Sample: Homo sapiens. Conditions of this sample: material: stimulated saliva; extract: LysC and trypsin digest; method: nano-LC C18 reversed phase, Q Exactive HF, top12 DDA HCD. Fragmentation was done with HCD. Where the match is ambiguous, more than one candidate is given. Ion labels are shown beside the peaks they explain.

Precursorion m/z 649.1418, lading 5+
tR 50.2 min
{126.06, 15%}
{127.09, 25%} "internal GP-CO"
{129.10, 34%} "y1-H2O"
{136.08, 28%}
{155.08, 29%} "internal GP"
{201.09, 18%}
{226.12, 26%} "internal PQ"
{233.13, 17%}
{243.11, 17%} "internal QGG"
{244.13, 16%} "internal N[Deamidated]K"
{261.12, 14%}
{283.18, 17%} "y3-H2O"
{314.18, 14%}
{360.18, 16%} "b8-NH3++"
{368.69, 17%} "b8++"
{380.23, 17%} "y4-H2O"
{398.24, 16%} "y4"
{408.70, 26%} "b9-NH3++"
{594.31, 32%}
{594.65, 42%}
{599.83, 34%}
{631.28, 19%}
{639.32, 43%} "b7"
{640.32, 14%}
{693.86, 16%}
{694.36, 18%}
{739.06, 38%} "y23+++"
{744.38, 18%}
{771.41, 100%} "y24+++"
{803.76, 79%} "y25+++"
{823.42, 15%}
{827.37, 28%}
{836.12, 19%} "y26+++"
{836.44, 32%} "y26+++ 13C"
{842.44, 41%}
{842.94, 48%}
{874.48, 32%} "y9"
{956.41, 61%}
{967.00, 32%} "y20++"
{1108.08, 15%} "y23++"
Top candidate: GGNKPQGPPPPPGKPQGPPPQGGN[Deamidated]KPQGPPPPGK
Estimated confidence: less likely, 25%
Alternative assignments: GGNKPQGPPPPPGKPQ[Deamidated]GPPPQGGNKPQGPPPPGK - less likely, 20%; GGNKPQGPPPPPGKPQGPPPQ[Deamidated]GGNKPQGPPPPGK - less likely, 15%; none of these - about even, 40%